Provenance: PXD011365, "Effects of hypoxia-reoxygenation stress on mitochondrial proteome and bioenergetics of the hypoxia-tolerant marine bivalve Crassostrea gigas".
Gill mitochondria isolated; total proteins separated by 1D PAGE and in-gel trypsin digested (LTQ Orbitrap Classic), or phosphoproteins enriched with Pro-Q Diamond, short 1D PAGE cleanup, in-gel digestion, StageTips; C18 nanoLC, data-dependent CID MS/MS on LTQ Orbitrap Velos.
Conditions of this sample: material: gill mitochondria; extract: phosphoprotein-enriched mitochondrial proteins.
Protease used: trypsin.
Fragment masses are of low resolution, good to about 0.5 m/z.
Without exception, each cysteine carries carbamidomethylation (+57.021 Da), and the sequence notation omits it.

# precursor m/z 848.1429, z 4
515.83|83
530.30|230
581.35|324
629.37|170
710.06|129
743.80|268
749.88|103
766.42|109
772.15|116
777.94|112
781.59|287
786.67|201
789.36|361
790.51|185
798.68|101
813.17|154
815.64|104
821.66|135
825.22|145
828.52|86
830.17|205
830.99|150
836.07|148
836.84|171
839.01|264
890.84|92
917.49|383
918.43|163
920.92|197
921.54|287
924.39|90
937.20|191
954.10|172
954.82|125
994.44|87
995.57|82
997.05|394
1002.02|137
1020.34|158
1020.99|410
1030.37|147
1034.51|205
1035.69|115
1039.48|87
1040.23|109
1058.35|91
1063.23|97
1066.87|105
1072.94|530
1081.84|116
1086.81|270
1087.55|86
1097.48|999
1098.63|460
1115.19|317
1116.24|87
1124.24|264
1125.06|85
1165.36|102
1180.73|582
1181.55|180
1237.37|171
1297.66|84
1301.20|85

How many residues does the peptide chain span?
The peptide has 29 residues.

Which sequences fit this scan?
#1 YNCVEKAESIDECDNKFGSILQCVQAGVR (prob. 0.99)

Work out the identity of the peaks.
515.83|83 n/a
530.30|230 y5
581.35|324 n/a
629.37|170 y6
710.06|129 n/a
743.80|268 n/a
749.88|103 n/a
766.42|109 n/a
772.15|116 n/a
777.94|112 n/a
781.59|287 n/a
786.67|201 n/a
789.36|361 y7
790.51|185 y7 isotope
798.68|101 n/a
813.17|154 n/a
815.64|104 n/a
821.66|135 n/a
825.22|145 n/a
828.52|86 n/a
830.17|205 n/a
830.99|150 n/a
836.07|148 n/a
836.84|171 n/a
839.01|264 y15^2
890.84|92 n/a
917.49|383 y8
918.43|163 y8 isotope
920.92|197 n/a
921.54|287 n/a
924.39|90 n/a
937.20|191 n/a
954.10|172 n/a
954.82|125 n/a
994.44|87 b8
995.57|82 n/a
997.05|394 b25^3
1002.02|137 n/a
1020.34|158 n/a
1020.99|410 n/a
1030.37|147 y9
1034.51|205 n/a
1035.69|115 n/a
1039.48|87 n/a
1040.23|109 n/a
1058.35|91 n/a
1063.23|97 n/a
1066.87|105 n/a
1072.94|530 b28^3
1081.84|116 n/a
1086.81|270 n/a
1087.55|86 n/a
1097.48|999 n/a
1098.63|460 n/a
1115.19|317 b19-18^2
1116.24|87 n/a
1124.24|264 b19^2
1125.06|85 n/a
1165.36|102 n/a
1180.73|582 b20^2
1181.55|180 n/a
1237.37|171 b21^2
1297.66|84 n/a
1301.20|85 b22^2

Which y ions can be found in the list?
y5, y6, y7, y8, y9 and y15.

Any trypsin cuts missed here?
2, namely after K6 and K16.

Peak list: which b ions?
b8, b19, b20, b21, b22, b25 and b28.